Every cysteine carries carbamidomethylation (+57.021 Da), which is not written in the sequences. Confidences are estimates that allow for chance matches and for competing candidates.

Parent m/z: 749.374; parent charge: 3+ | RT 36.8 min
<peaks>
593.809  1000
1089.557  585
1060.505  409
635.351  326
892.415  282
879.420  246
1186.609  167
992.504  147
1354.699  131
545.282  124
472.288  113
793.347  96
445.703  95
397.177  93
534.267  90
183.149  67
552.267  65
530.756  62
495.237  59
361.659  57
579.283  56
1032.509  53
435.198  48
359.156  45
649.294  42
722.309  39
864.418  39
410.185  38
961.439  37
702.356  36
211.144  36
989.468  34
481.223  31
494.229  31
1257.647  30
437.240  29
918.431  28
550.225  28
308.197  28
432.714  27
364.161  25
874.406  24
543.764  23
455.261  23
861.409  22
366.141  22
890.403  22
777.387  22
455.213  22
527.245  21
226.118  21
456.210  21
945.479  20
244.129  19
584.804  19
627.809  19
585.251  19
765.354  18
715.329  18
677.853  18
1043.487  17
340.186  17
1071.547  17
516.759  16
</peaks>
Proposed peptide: DKDPEHAVPAPPIEDYPLSR
Confidence in the match: very strong
Modified residues: none | Molecular formula: C100H152N26O33 | Intensity explained: 90% | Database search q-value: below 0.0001 | Neutral mass: 2245.100 Da | Residues whose order the peaks leave open: D1-K2, E14-D15, P17-R20
Peak assignments:
y4: 472.288
y5: 635.351
y7: 879.420
y8: 992.504
y9: 1089.557
y9^2: 545.282
y10: 1186.609
y10^2: 593.809
y11: 1257.647
y12: 1354.699
y12^2: 677.853
b2: 244.129
b3: 359.156
b4: 456.210
b5: 585.251
b6: 722.309
b6^2: 361.659
b7: 793.347
b7^2: 397.177
b8: 892.415
b9: 989.468
b9^2: 495.237
b10: 1060.505
b10^2: 530.756
b11^2: 579.283
b12^2: 627.809
y4-NH3: 455.261
y7-H2O: 861.409
y9-H2O: 1071.547
y10-H2O^2: 584.804
b2-H2O: 226.118
b8-H2O: 874.406
b10-NH3: 1043.487
a7: 765.354
a8: 864.418
a10: 1032.509
int. PI-CO: 183.149
int. PI: 211.144
int. PPI: 308.197
int. PIE: 340.186
int. PEH: 364.161
int. PEHA: 435.198
int. PPIE: 437.240
int. PIED: 455.213
int. PEHAV: 534.267
int. PPIED: 552.267
int. PPIEDY: 715.329

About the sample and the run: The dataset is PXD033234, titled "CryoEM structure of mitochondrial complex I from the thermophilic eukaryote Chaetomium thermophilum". Sample organism: Thermochaetoides thermophila. Conditions of this sample: material: purified mitochondrial complex I. Proteins were subjected to digestion with trypsin. Instrument and fragmentation method: Orbitrap Fusion Lumos, HCD.